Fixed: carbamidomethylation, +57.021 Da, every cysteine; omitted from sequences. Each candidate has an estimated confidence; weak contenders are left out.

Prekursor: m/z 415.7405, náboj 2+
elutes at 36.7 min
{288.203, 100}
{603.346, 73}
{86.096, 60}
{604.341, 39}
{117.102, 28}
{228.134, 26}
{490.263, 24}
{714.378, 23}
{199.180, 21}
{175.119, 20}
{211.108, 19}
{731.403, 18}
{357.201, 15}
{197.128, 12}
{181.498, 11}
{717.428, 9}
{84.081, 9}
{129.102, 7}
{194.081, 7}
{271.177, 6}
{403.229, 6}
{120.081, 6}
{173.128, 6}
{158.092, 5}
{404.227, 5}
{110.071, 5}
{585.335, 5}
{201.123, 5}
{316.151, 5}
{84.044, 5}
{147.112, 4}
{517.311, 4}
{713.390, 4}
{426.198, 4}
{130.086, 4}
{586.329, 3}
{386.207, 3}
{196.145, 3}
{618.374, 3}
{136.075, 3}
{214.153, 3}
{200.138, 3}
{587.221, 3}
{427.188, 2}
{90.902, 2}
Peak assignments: y1+ +R (175.119); y2+ +L (288.203); y3+ +D (403.229); y4+ +S (490.263); y5+ +L (603.346); y6+ +Q (731.403); b2+ +VQ (228.134); y1-NH3+ (158.092); y2-NH3+ (271.177); y3-NH3+ (386.207); y5-H2O+ (585.335); y6-H2O+ (713.390); y6-NH3+ (714.378); y6-H2O++ (357.201); b2-NH3+ (211.108); a2+ (200.138); LS-CO internal (173.128); LS internal (201.123); LSD internal (316.151); immonium Q-NH3 (84.044); immonium L/I (86.096)
Top candidate: VQLSDLR
P(correct): 99%
Competing matches: n/a
Elemental formula: C35H63N11O12
Theoretical neutral mass: 829.4658 Da
Precursor mass error: +0.8 ppm
Bond coverage: 6 of 6
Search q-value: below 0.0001
Organism: Toxoplasma gondii
Measured neutral mass: 829.466 Da

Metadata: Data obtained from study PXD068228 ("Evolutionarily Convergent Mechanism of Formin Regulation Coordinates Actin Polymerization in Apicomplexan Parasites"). Organism: Toxoplasma gondii ME49. enzyme=trypsin. MS/MS acquired on Orbitrap Eclipse.